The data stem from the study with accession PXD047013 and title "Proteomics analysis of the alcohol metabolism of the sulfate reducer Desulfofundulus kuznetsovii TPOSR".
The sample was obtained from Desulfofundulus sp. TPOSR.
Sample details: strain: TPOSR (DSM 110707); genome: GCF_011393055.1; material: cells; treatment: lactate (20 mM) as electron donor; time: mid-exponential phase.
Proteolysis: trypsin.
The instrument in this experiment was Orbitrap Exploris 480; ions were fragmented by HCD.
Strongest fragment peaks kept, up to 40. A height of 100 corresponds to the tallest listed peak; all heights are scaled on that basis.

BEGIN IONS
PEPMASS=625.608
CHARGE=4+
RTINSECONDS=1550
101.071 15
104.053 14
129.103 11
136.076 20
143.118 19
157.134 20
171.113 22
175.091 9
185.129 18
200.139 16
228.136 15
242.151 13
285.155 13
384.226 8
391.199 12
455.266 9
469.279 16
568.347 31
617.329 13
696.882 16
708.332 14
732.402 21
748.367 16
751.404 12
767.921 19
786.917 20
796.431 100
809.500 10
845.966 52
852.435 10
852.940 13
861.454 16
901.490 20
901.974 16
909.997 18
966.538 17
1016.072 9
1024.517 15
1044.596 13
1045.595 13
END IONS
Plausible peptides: {"LAGGVAVIQVGAATETEMKEKKLR": "highly likely, 90%"}
Elemental formula: C108H191N31O34S; Intensity explained: 69%; Bonds covered: 10 of 23; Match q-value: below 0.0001; Measured neutral mass: 2498.403 Da; Order not fixed by the main ion series: L1-A2, G4-A6, T14-R24
Matched peaks:
mz,ion
101.07,Q immonium
104.05,M immonium
143.12,VA-CO internal
157.13,a2
171.11,VA internal
185.13,b2
200.14,y3-NH3++
242.15,b3
285.16,QVG internal
469.28,b6
568.35,b7
696.88,y11++
732.40,y12++
767.92,y13++
796.43,y14++
809.50,b9
845.97,y15++
901.49,y16-NH3++
910.00,y16++
966.54,y17++
1016.07,y18++
1044.60,y8-NH3
1045.60,y8-NH3 M+1
Another precursor seems to contribute: NLYIMGTPASGK, 2+, precursor 626.33. Ions: b2 228.14, b3 391.20, y7 617.33, y8 748.37, y9 861.45, y10 1024.52